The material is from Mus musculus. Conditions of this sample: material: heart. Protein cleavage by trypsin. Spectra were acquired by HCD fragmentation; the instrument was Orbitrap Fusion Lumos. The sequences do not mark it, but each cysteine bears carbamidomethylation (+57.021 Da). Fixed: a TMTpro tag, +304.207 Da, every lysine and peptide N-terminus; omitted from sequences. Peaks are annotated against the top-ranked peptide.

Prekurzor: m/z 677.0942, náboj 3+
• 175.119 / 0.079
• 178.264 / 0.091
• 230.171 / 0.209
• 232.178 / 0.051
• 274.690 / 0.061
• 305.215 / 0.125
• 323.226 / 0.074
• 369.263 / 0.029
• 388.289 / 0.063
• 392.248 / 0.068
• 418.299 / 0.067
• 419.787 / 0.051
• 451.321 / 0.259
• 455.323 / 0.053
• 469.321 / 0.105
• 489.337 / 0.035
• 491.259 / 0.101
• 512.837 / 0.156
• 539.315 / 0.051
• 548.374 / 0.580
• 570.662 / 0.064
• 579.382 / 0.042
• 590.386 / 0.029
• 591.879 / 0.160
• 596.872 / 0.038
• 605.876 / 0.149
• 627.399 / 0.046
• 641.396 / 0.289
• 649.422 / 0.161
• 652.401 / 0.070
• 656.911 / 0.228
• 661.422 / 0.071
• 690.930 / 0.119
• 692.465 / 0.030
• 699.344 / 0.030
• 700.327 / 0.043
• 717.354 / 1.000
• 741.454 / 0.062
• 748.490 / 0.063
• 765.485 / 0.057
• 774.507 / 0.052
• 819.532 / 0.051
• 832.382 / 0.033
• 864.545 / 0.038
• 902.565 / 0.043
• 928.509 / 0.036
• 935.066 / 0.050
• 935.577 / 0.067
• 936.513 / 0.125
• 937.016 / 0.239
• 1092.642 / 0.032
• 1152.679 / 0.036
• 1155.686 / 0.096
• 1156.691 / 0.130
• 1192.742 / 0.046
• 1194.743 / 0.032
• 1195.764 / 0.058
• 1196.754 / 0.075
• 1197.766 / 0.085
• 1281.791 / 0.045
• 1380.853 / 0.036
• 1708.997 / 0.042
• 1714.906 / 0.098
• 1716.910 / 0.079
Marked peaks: y1 = 451.321, y2 = 548.374, y2++ = 274.690, y3 = 649.422, y4 = 748.490, y5 = 819.532, y7 = 1092.642, b1++ = 369.263, b2++ = 419.787, b3++ = 469.321, b4++ = 512.837, b5++ = 605.876, b6 = 1281.791, b6++ = 641.396, b7 = 1380.853, b7++ = 690.930, b8++ = 741.454, b5-H2O = 1192.742, b5-H2O++ = 596.872, whole tag = 305.215
Sequences that fit:
1. KTVSWAVTPK [99%]
Chemical formula: C76[13C]21H160N16[15N]6O23
Calculated mass: 2028.2553 Da
Mass error: +2.7 ppm
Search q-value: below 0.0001
Source protein: Pregnancy zone protein (Pzp, Q61838)
Residues: 866-875
Measured neutral mass: 2028.261 Da
Residues the ladder does not order: none
Probably mixed in: LATALQK, 2+, precursor 676.94. Ions: b2 = 489.337, y2 = 579.382, b3 = 590.386, b4 = 661.422, y3 = 692.465, b5 = 774.507, y5 = 864.545, b6 = 902.565